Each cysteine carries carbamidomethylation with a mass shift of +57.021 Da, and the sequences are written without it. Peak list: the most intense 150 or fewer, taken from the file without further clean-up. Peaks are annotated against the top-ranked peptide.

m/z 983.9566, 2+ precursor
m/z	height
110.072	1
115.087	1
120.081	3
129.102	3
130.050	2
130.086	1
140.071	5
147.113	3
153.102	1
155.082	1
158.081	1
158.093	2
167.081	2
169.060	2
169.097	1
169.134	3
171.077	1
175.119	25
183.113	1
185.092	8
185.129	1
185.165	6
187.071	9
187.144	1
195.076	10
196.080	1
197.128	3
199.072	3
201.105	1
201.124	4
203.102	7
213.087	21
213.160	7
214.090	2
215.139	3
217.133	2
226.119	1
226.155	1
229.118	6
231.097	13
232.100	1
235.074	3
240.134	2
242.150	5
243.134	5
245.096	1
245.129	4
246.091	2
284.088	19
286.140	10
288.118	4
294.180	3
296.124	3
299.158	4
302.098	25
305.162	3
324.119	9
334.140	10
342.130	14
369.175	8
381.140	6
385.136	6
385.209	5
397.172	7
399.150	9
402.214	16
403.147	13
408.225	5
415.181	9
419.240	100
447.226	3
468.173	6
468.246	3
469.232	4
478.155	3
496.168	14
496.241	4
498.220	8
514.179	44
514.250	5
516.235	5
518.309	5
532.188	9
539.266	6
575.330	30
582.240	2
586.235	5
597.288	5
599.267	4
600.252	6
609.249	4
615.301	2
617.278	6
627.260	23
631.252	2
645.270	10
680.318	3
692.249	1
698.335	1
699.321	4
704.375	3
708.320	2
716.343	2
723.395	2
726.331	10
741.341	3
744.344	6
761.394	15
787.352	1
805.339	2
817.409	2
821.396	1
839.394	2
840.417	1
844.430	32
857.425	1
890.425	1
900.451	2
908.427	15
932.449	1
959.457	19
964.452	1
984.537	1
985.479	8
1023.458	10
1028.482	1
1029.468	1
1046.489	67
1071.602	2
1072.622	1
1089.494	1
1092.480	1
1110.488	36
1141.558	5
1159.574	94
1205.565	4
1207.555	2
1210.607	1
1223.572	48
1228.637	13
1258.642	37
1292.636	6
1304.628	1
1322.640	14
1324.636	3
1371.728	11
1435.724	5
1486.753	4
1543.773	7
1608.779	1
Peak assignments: 175.12 [y1 +R] | 419.24 [y3 +PF] | 518.31 [y4 +V] | 575.33 [y5 +G] | 704.38 [y6 +E] | 761.39 [y7 +G] | 908.43 [y8 +M[Oxidation]] | 1023.46 [y9 +D] | 1110.49 [y10 +S] | 1223.57 [y11 +L] | 1322.64 [y12 +V] | 1435.72 [y13 +L] | 231.10 [b2 +ET] | 532.19 [b5 +EGD] | 645.27 [b6 +L] | 744.34 [b7 +V] | 857.43 [b8 +L] | 158.09 [y1-NH3] | 305.16 [y2-NH3] | 402.21 [y3-NH3] | 844.43 [y8-CH4SO] | 890.43 [y8-H2O] | 959.46 [y9-CH4SO] | 1046.49 [y10-CH4SO] | 1092.48 [y10-H2O] | 1159.57 [y11-CH4SO] | 1205.57 [y11-H2O] | 1258.64 [y12-CH4SO] | 1304.63 [y12-H2O] | 1371.73 [y13-CH4SO] | 1486.75 [y14-CH4SO] | 1543.77 [y15-CH4SO] | 213.09 [b2-H2O] | 342.13 [b3-H2O] | 399.15 [b4-H2O] | 514.18 [b5-H2O] | 627.26 [b6-H2O] | 726.33 [b7-H2O] | 203.10 [a2] | 617.28 [a6] | 716.34 [a7] | 169.06 [int(EG-H2O)] | 169.13 [int(VP-CO)] | 183.11 [int(LS-H2O)] | 185.17 [int(LV-CO)] | 187.07 [int(EG)] | 197.13 [int(VP)] | 201.12 [int(LS)] | 213.16 [int(LV)] | 217.13 [int(PF-CO)] | 229.12 [int(DL)] | 245.13 [int(PF)] | 284.09 [int(EGD-H2O)] | 286.14 [int(GDL)] | 288.12 [int(TEG)] | 302.10 [int(EGD)] | 385.21 [int(GDLV)] | 403.15 [int(TEGD)] | 415.18 [int(EGDL)] | 120.08 [imm(F)] | 214.09 [b2-H2O iso1] | 232.10 [b2 iso1]
Best hit: ETEGDLVLSDM[Oxidation]GEGVPFR 99%
PTMs: oxidation on M11; Theoretical neutral mass: 1965.8990 Da; Share of listed intensity explained: 75%; Cleavages seen: 13 of 17; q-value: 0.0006; Neutral mass: 1965.899 Da

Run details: Species in the dataset: Spodoptera frugiperda and Trichoplusia ni. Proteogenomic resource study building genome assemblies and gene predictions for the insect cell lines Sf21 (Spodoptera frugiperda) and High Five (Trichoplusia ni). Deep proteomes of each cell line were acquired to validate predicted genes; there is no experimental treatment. Sample conditions: strain: Sf21; material: cells; extract: tryptic peptides, high pH reversed-phase prefractionated; method: MaxQuant Andromeda peak list, HCD FTMS. The peptides result from digestion with trypsin. Note that fragments of known charge are reported as if singly charged.